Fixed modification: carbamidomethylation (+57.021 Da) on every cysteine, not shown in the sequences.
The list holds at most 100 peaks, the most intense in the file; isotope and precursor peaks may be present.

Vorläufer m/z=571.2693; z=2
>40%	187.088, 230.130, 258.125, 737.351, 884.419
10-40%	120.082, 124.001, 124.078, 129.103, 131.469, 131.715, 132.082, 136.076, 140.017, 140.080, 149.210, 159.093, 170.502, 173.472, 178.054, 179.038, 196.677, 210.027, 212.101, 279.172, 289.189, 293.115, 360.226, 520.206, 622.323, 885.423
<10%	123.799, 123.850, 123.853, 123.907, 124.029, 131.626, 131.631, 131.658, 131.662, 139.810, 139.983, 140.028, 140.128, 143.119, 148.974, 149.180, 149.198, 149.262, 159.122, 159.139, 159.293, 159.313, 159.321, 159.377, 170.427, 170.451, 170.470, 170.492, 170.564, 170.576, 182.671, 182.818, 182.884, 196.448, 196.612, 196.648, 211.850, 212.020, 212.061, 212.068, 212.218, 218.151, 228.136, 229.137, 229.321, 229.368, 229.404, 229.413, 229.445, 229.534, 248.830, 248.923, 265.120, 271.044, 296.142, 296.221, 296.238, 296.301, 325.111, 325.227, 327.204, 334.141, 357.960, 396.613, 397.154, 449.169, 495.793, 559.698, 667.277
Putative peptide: AWFDFDAAAK
Conf.: 0.99
Close rivals: -
PTMs: none | Formula: C55H72N12O15 | Mass error: +0.0 ppm | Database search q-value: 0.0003 | Organism: Kuenenia stuttgartiensis | Neutral mass: 1140.524 Da | Residues the ladder does not order: A1-W2, F5-D6, A9-K10
Matched peaks:
218.151,y2
289.189,y3
360.226,y4
622.323,y6
737.351,y7
884.419,y8
258.125,b2
129.103,y1-H2O
230.130,a2
334.141,internal FDA
449.169,internal DFDA
120.082,imm. F
159.093,imm. W
885.423,y8 13C

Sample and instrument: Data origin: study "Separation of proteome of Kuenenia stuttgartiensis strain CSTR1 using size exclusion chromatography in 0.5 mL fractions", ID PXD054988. Material from Candidatus Kuenenia stuttgartensis was analysed. Experimental condition: run type: fraction series; strain: CSTR1; material: cell extract; extract: size exclusion fraction F18 (0.5 mL); fraction: F18. Enzyme: trypsin. The spectra come from Orbitrap Fusion, and fragmentation was by HCD.